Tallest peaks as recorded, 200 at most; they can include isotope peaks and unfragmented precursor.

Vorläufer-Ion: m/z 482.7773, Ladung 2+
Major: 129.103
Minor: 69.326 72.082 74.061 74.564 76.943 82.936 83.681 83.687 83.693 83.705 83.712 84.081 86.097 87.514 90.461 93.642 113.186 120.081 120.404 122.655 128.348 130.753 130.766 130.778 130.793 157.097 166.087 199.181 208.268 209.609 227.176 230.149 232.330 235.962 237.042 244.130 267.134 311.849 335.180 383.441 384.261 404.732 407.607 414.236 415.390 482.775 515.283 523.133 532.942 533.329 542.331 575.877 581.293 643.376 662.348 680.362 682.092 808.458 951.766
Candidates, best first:
1. GVKVDKATF, 0.99
Mods: none
Molecular formula: C44H73N11O13
Calculated monoisotopic mass: 963.5389 Da
Explained intensity: 55%
Backbone bonds with an ion: 5 of 8
Source protein: Rho GDP-dissociation inhibitor 2 (ARHGDIB, P52566)
Taxon: Homo sapiens
Order not fixed by the main ion series: G1-V2, D5-A7
Matched peaks: 129.103 -> a2; 84.081 -> K-NH3 immonium; 267.134 -> y2; 166.087 -> y1; 581.293 -> y5; 120.081 -> F immonium; 404.732 -> y7^2; 808.458 -> y7; 482.775 -> prec^2; 72.082 -> V immonium; 384.261 -> b4; 157.097 -> b2; 414.236 -> internal-VDKA; 680.362 -> y6; 244.130 -> internal-DK; 74.061 -> T immonium; 662.348 -> y6-H2O

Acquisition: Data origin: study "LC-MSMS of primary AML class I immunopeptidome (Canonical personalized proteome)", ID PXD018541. The sample was sourced from Homo sapiens. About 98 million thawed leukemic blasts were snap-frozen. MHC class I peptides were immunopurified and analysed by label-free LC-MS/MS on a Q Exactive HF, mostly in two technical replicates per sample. The sample: material: leukemic blasts; clinical group: acute myeloid leukemia; extract: MHC class I peptides. Protease treatment was omitted before the peptides were measured. MS used: Q Exactive HF.